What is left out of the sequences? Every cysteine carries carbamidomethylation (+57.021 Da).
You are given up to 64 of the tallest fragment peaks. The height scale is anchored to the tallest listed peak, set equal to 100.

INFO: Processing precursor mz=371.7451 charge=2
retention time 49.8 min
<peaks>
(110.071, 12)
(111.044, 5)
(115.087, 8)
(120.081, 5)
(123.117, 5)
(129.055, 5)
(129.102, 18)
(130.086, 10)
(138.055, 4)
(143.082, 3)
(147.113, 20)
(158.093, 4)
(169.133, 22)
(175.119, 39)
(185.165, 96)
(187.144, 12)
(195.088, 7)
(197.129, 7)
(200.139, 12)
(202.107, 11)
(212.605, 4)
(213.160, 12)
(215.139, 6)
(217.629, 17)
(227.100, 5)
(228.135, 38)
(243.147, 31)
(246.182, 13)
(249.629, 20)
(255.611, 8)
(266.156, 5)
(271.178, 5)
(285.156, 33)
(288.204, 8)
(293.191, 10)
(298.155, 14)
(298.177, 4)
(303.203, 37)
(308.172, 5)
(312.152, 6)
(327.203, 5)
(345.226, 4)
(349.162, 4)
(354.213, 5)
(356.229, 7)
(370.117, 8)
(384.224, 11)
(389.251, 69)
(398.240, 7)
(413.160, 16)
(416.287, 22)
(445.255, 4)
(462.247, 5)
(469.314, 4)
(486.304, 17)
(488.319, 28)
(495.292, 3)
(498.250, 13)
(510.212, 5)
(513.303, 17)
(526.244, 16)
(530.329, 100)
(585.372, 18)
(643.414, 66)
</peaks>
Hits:
#1 VINLGVK (high)
Formula: C34H63N9O9
Calculated monoisotopic mass: 741.4749 Da
Precursor mass error: +1.0 ppm
Bond coverage: 6 of 6
From protein: Methionine synthase (metH, A0A857DLU9)
Organism: Dehalobacter restrictus
Peaks accounted for:
y1-H2O: 129.102
y1-NH3: 130.086
y1: 147.113
a2: 185.165
b2: 213.160
y2: 246.182
internal NLG: 285.156
y3: 303.203
b3: 327.203
internal NLGV: 384.224
internal INLG: 398.240
y4: 416.287
y5-NH3: 513.303
y5: 530.329
y6: 643.414
Likely interfering peptide: AM(+15.99)HGLPVTIR (3+), giving y1 175.119, y2 288.204, y3 389.251, b4 413.160, y4 488.319, b5 526.244, y5 585.372

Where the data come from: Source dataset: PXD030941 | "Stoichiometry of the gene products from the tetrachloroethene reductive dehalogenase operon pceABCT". The specimen is from Dehalobacter restrictus. Proteins were proteolysed with trypsin. MS instrument: Orbitrap Exploris 480 | fragmentation: HCD.